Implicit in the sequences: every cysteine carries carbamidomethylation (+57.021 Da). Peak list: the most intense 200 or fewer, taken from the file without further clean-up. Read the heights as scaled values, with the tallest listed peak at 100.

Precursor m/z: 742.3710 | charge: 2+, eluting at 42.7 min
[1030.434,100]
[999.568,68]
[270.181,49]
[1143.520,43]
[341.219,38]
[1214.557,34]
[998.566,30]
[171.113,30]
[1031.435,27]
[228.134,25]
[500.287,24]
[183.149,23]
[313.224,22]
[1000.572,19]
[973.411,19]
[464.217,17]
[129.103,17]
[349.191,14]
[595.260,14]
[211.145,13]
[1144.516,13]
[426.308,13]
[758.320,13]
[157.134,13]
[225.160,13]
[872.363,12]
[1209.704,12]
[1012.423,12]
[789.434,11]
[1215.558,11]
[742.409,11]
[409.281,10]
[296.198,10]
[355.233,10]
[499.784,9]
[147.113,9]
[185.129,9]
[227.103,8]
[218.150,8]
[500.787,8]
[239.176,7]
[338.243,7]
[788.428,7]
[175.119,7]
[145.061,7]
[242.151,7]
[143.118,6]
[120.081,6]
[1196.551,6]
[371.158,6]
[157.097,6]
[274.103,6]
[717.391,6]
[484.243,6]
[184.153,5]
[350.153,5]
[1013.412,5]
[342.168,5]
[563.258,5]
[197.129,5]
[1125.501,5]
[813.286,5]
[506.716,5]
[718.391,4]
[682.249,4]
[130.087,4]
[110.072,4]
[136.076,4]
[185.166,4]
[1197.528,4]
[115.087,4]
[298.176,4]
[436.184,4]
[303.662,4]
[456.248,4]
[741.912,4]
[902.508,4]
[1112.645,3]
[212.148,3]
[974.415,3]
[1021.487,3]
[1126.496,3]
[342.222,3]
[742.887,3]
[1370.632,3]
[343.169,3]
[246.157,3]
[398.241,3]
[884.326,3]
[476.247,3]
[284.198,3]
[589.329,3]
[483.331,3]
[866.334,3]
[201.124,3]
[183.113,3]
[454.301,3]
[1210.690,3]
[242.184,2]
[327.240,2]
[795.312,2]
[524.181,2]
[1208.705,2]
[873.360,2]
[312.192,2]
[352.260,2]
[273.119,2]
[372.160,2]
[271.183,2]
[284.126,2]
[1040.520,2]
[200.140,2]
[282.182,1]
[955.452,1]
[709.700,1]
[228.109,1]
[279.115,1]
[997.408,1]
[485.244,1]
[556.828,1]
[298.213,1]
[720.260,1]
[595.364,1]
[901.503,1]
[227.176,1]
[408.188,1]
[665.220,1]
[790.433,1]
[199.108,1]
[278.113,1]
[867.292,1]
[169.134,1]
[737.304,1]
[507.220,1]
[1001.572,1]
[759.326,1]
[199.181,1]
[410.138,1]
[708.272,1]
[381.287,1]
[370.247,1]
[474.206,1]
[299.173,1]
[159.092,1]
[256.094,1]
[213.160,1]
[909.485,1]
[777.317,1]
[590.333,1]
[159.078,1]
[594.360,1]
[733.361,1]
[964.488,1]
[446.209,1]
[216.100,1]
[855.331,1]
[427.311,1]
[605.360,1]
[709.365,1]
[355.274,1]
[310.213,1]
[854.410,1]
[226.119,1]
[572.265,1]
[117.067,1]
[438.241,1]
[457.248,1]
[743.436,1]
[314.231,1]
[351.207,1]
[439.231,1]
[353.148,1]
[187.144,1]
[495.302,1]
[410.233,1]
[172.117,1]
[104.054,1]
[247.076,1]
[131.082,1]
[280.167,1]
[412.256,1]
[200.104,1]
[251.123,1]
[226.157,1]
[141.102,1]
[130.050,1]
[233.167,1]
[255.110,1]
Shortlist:
1) LGVALGTNYMDMAK (99%)
Modified residues: none
Monoisotopic mass: 1482.7211 Da
Mass error: +4.3 ppm
Bonds covered: 13 of 13
Observed mass: 1482.727 Da
Stretches of unproven order: none
Ion assignments: y1 at 147.113 | y2 at 218.150 | y3 at 349.191 | y4 at 464.217 | y5 at 595.260 | y6 at 758.320 | y7 at 872.363 | y8 at 973.411 | y9 at 1030.434 | y10 at 1143.520 | y10²⁺ at 572.265 | y11 at 1214.557 | y13 at 1370.632 | b2 at 171.113 | b3 at 270.181 | b4 at 341.219 | b5 at 454.301 | y1-H2O at 129.103 | y1-NH3 at 130.087 | y2-H2O at 200.140 | y2-NH3 at 201.124 | y4-H2O at 446.209 | y7-NH3 at 855.331 | y9-H2O at 1012.423 | y9-NH3 at 1013.412 | y9-H2O²⁺ at 506.716 | y10-H2O at 1125.501 | y10-H2O²⁺ at 563.258 | y11-H2O at 1196.551 | y11-NH3 at 1197.528 | b7-H2O at 594.360 | a2 at 143.118 | a3 at 242.184 | a4 at 313.224 | a5 at 426.308 | prec-H2O²⁺ at 733.361 | int. GT-CO at 131.082 | int. GV at 157.097 | int. AL-CO at 157.134 | int. GT at 159.078 | int. AL at 185.129 | int. TN at 216.100 | int. GVA at 228.134 | int. ALG at 242.151 | int. MD at 247.076 | int. GTN-H2O at 255.110 | int. GTN at 273.119 | int. NY at 278.113 | int. VAL at 284.198 | int. YMD at 410.138 | int. GTNY at 436.184 | int. NYMD at 524.181 | immonium M at 104.054 | immonium Y at 136.076 | b2 M+1 at 172.117 | b3 M+1 at 271.183 | b4 M+1 at 342.222 | a5 M+1 at 427.311 | y9-H2O²⁺ M+1 at 507.220 | y6 M+1 at 759.326 | y7 M+1 at 873.360 | y8 M+1 at 974.415 | y9 M+1 at 1031.435 | y10-H2O M+1 at 1126.496 | y10 M+1 at 1144.516 | y11 M+1 at 1215.558

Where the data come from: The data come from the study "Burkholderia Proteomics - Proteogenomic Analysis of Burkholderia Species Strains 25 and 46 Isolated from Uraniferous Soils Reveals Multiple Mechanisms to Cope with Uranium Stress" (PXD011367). organism=Burkholderia sp. H5.7(2011). Peptides were produced with trypsin as the protease. What were the spectra measured on? Q Exactive.